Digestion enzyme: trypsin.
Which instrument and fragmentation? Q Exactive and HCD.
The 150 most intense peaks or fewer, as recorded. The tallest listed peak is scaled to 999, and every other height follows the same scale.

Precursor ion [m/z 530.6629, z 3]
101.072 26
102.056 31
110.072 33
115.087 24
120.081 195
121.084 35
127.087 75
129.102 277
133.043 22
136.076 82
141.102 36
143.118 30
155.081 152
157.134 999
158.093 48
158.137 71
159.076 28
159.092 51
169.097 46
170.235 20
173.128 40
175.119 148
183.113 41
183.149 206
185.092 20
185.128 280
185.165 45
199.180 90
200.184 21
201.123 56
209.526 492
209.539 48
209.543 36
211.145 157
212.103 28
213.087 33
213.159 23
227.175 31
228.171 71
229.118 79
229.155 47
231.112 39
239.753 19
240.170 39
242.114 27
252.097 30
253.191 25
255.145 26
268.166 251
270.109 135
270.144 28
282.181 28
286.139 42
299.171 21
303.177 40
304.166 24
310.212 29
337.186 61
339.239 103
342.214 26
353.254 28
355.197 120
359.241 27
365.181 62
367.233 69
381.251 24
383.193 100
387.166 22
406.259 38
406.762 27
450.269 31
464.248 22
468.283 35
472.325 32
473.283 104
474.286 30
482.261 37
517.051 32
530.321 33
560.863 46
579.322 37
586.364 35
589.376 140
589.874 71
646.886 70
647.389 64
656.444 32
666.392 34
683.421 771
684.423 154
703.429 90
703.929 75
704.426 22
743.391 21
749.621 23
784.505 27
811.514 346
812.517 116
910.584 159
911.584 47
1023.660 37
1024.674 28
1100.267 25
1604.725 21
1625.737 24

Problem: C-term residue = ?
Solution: R = arginine.

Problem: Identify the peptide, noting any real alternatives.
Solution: ALLDGPLVKPIGLGAR
Certainty: very high

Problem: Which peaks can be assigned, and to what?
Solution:
- GP-CO internal, 127.087
- GP internal, 155.081
- a2, 157.134
- y1-NH3, 158.093
- a2 M+1, 158.137
- y1, 175.119
- PL-CO internal, 183.149
- b2, 185.128
- LV-CO internal, 185.165
- LL-CO internal, 199.180
- LL-CO internal M+1, 200.184
- LD-CO internal, 201.123
- PL internal, 211.145
- LV internal, 213.159
- LL internal, 227.175
- VK internal, 228.171
- LD internal, 229.118
- GPL internal, 268.166
- DGP internal, 270.109
- LDG internal, 286.139
- GLGA internal, 299.171
- y3, 303.177
- PLV internal, 310.212
- KPI internal, 339.239
- y7(2+), 342.214
- GPLV internal, 367.233
- PIGL internal, 381.251
- LDGP internal, 383.193
- y8(2+), 406.259
- y8(2+) M+1, 406.762
- y5, 473.283
- y5 M+1, 474.286
- y11(2+), 560.863
- y6, 586.364
- y12(2+), 589.376
- y12(2+) M+1, 589.874
- y13(2+), 646.886
- y13(2+) M+1, 647.389
- y7-NH3, 666.392
- y7, 683.421
- y7 M+1, 684.423
- y14(2+), 703.429
- y14(2+) M+1, 703.929
- y14(2+) M+2, 704.426
- y8, 811.514
- y8 M+1, 812.517
- y9, 910.584
- y9 M+1, 911.584
- y10, 1023.660

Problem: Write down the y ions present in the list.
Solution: y1, y3, y5, y6, y7, y8, y9, y10, y11, y12, y13 and y14.